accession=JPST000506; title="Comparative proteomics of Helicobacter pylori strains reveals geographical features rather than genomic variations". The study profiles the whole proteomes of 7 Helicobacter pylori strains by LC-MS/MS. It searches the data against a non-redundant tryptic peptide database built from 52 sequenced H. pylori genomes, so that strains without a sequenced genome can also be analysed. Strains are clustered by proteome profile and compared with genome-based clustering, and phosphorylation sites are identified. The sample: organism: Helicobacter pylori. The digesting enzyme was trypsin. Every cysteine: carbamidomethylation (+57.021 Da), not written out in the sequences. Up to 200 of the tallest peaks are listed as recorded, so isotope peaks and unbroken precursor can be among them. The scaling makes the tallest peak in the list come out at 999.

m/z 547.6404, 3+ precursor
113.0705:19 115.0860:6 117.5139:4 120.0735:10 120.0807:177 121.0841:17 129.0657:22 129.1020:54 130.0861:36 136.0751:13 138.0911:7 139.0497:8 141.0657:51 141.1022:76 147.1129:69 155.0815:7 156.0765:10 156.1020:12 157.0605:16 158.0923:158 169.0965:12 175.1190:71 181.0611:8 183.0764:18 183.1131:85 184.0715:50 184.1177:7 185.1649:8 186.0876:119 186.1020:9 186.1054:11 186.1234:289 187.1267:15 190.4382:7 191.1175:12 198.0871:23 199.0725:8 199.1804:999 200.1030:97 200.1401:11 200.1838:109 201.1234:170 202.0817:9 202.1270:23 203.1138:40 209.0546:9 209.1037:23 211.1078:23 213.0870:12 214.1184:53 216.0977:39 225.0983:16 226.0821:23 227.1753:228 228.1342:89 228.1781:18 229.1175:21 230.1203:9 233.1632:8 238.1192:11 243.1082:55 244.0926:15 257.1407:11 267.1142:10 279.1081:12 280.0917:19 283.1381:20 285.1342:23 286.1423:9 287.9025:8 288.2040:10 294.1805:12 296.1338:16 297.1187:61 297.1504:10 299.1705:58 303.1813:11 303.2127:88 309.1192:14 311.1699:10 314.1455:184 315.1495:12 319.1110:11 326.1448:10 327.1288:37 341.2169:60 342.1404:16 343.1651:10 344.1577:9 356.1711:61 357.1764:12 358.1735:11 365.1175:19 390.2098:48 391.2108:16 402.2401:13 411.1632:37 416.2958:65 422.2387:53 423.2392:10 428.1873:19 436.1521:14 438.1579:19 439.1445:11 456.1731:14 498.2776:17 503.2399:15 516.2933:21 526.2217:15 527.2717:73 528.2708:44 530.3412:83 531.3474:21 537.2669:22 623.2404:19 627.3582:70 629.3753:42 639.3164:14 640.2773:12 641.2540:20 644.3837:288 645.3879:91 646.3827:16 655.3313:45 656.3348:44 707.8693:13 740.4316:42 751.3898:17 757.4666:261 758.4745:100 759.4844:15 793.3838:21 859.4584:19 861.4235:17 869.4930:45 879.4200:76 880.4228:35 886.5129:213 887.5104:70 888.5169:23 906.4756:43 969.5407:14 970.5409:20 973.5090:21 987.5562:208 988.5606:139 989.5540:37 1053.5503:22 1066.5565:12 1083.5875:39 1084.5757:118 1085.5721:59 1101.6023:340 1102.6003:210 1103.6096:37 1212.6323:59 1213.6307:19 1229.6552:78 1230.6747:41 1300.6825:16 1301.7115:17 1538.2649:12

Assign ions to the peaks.
y1 +K at 147.11, y2 +R at 303.21, y3 +L at 416.30, y4 +N at 530.34, y5 +N at 644.38, y6 +I at 757.47, y7 +E at 886.51, y8 +T at 987.56, y9 +N at 1101.60, y10 +Q at 1229.66, y11 +A at 1300.68, y12(2+) +N at 707.87, b2 +II at 227.18, b3 +N at 341.22, y1-H2O at 129.10, y1-NH3 at 130.09, y3-NH3(2+) at 200.14, y5-NH3 at 627.36, y6-NH3 at 740.43, y7-NH3 at 869.49, y8-H2O at 969.54, y8-NH3 at 970.54, y9-H2O at 1083.59, y9-NH3 at 1084.58, y10-NH3 at 1212.63, a2 at 199.18, int. NA-CO at 158.09, int. NA at 186.09, int. NT-H2O at 198.09, int. AQ at 200.10, int. NT at 216.10, int. IN at 228.13, int. QN at 243.11, int. INA at 299.17, int. NAQ at 314.15, int. QNT-H2O at 326.14, int. QNT at 344.16, int. EIN at 357.18, int. NAQN at 428.19, int. NNLR at 498.28, a2 M+1 at 200.18, b2 M+1 at 228.18, int. NAQ M+1 at 315.15, y4 M+1 at 531.35, y5 M+1 at 645.39, y6 M+1 at 758.47, y6 M+2 at 759.48, y7 M+1 at 887.51, y7 M+2 at 888.52, y8 M+1 at 988.56, y9-NH3 M+1 at 1085.57, y9 M+1 at 1102.60, y9 M+2 at 1103.61, y10-NH3 M+1 at 1213.63

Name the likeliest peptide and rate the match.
{"IINAQNTEINNLRK": "very strong"}

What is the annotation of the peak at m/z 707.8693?
Ion: y12(2+). m/z: 707.8693. Corresponds to the last 12 residues (NAQNTEINNLRK), charge 2+.

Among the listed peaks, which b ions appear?
b2 and b3.

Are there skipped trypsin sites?
1, namely after R13.

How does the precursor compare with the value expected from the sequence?
A theoretical m/z of 547.6408 puts the error at -0.7 ppm.